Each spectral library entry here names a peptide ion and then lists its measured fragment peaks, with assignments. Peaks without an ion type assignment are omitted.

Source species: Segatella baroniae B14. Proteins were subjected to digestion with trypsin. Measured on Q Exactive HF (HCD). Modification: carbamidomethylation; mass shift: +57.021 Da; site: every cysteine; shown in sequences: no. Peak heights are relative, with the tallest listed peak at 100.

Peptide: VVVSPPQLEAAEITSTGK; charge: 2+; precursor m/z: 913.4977
129.102 2.5 "y1-H2O+"
157.097 3.7 "int SP-CO"
171.149 12.6 "a2+"
185.092 2.7 "int SP"
187.108 5.1 "y2-NH3+"
199.144 19.4 "b2+"
204.134 3.2 "y2+"
226.119 2.4 "int PQ"
286.176 2.7 "int VVS"
298.212 6.6 "b3+"
305.183 2.7 "y3+"
367.233 2.4 "b4-H2O+"
385.245 4.3 "b4+"
392.214 3.5 "y4+"
493.262 5.8 "y5+"
565.301 3.0 "int PPQLE"
606.349 4.1 "y6+"
672.853 9.4 "y13++"
712.377 2.7 "y14-H2O++"
721.379 100.0 "y14++"
735.390 3.7 "y7+"
764.895 5.1 "y15++"
806.427 4.6 "y8+"
877.463 7.8 "y9+"
1006.506 9.1 "y10+"
1119.586 7.8 "y11+"
1247.649 2.7 "y12+"
1344.699 18.3 "y13+"
1441.752 25.2 "y14+"
1528.789 7.8 "y15+"
1627.841 2.6 "y16+"
Match confidence: high